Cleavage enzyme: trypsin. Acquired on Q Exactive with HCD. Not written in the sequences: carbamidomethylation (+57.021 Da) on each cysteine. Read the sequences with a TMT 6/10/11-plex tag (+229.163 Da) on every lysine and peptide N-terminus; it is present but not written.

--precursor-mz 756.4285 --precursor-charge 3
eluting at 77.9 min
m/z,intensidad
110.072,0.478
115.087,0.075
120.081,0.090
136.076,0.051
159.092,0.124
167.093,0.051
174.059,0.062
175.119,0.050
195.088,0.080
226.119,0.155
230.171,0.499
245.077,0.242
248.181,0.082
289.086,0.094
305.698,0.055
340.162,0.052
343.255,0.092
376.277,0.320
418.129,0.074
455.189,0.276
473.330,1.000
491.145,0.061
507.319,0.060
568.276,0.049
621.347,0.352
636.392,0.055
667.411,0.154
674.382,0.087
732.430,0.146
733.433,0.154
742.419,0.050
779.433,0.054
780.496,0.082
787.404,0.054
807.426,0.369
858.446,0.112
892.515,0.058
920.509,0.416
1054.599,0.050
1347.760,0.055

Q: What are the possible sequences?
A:
#1 IYDWIPQNDLLGHPK [very high]

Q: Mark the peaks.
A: 110.072: imm H, 136.076: imm Y, 159.092: imm W, 167.093: GH-CO internal, 195.088: GH internal, 226.119: PQ internal, 230.171: whole tag, 305.698: y3 2+, 340.162: PQN internal, 343.255: b1, 376.277: y1, 455.189: PQND internal, 473.330: y2, 568.276: PQNDL internal, 621.347: b3, 667.411: y4, 674.382: y10 2+, 779.433: a4, 780.496: y5, 807.426: b4, 892.515: a5, 920.509: b5, 1347.760: y10

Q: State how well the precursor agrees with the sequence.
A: Taking 756.4245 as the calculated m/z, the error equals +5.3 ppm.

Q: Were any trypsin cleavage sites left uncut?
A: None present.

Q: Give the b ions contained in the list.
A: b1, b3, b4 and b5.

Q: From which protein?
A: glucuronosyltransferase (LOC112841656, A0A669B9N9), residues 438 to 452 (other genes whose proteins hold it: 11).